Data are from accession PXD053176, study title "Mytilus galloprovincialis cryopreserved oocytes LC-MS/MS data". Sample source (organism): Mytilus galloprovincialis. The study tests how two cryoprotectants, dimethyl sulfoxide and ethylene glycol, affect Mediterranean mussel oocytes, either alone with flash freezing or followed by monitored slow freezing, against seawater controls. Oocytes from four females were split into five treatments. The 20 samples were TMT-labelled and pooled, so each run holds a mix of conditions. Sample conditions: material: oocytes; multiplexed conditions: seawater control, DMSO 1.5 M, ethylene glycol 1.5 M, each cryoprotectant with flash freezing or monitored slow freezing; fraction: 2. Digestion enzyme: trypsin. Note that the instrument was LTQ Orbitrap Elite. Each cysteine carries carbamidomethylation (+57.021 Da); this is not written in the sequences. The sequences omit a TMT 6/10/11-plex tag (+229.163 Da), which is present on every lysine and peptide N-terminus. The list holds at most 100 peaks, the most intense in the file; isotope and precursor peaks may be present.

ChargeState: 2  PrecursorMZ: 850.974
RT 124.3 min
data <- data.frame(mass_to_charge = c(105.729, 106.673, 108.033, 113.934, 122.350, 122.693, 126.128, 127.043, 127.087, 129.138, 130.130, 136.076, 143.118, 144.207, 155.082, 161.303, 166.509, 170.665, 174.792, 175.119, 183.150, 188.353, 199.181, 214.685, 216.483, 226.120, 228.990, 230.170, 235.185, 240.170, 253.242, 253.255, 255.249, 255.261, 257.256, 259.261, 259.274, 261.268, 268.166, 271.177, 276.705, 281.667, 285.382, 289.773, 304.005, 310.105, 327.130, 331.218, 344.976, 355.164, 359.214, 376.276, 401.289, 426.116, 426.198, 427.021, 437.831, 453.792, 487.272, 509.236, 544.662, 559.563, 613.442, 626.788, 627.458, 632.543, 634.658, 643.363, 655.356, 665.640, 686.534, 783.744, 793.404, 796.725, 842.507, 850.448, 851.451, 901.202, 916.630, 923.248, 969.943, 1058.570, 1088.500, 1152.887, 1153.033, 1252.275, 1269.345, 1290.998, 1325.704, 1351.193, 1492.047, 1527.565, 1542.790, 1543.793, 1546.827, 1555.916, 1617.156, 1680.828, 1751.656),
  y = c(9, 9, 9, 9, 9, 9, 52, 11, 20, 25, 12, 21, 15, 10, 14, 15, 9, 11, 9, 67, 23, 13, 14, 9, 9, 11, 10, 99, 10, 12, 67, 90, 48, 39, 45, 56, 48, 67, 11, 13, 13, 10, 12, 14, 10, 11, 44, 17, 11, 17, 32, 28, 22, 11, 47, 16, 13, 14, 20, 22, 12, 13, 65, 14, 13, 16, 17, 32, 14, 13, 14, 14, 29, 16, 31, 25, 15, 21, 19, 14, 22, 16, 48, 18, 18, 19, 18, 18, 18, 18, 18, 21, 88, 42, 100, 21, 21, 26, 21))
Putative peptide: EQGVTDNDVLLLR
Confidence: 0.99
Calculated monoisotopic mass: 1699.9308 Da
Share of listed intensity explained: 23%
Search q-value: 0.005
Protein: Talin (MGAL_10B081162, A0A8B6F0P5)
Organism: Mytilus galloprovincialis
Labelled peaks:
230.170	tag ion
175.119	y1
613.442	y5
126.128	reporter
1088.500	b8
643.363	b4
359.214	b1
842.507	y7
129.138	reporter
401.289	y3
487.272	b2
1325.704	y12-NH3
331.218	a1
271.177	y2-NH3
130.130	reporter